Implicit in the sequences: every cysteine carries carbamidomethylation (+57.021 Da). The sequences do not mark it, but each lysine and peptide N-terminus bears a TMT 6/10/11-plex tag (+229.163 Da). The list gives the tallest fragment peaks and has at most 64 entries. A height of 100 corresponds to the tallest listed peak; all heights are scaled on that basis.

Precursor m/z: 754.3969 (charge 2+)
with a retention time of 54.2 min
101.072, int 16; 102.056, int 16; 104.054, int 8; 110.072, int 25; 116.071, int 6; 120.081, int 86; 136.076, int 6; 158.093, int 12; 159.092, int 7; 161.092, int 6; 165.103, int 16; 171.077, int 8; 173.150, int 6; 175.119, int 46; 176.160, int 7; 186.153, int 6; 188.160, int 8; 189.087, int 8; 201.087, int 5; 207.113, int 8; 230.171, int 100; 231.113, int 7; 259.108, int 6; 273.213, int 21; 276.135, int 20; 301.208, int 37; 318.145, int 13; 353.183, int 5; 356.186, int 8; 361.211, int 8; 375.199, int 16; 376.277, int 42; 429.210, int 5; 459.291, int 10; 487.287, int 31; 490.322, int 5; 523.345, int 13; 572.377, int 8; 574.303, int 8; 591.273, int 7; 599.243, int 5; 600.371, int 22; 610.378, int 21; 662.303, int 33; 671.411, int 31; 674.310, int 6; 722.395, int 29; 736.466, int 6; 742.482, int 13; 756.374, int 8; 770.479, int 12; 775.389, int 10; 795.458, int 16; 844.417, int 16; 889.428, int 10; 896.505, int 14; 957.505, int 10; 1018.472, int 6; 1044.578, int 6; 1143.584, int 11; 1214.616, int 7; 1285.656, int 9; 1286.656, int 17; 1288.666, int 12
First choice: AWIAVM[Oxidation]SEAER (0.99)
Formula: C63[13C]4H107N16[15N]O20S
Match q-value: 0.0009
Taxon: Mus musculus
Measured neutral mass: 1506.779 Da
Residues the ladder does not order: S7-E8, A9-E10
Peaks accounted for: 175.119 (y_1 +R), 375.199 (y_3 +AE), 591.273 (y_5 +SE), 301.208 (b_1 +A), 487.287 (b_2 +W), 600.371 (b_3 +I), 671.411 (b_4 +A), 770.479 (b_5 +V), 158.093 (y_1-NH3), 674.310 (y_6-CH4SO), 844.417 (y_8-CH4SO), 957.505 (y_9-CH4SO), 1143.584 (y_10-CH4SO), 273.213 (a_1), 459.291 (a_2), 572.377 (a_3), 742.482 (a_5), 722.395 (precursor-CH4SO^2), 102.056 (imm. E), 104.054 (imm. M), 159.092 (imm. W), 230.171 (whole tag)
Probably co-isolated: MEGDLNEMEIQLNHSNR (3+, m/z 753.70): 662.303 (b_4), 775.389 (b_5), 889.428 (b_6), 1018.472 (b_7)

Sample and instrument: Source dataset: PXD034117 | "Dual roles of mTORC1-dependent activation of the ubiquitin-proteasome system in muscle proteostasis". The sample under study is from Mus musculus. Gastrocnemius or tibialis anterior lysed in SDC, trypsin digested, TMT 10-plex labeled, high-pH fractionated into 12 fractions; nanoLC (EASY-nLC 1000, C18, 90 min gradient) on Q Exactive HF, HCD. The sample: material: skeletal muscle. Proteolysis was carried out with trypsin. Mass spectrometer: Q Exactive HF.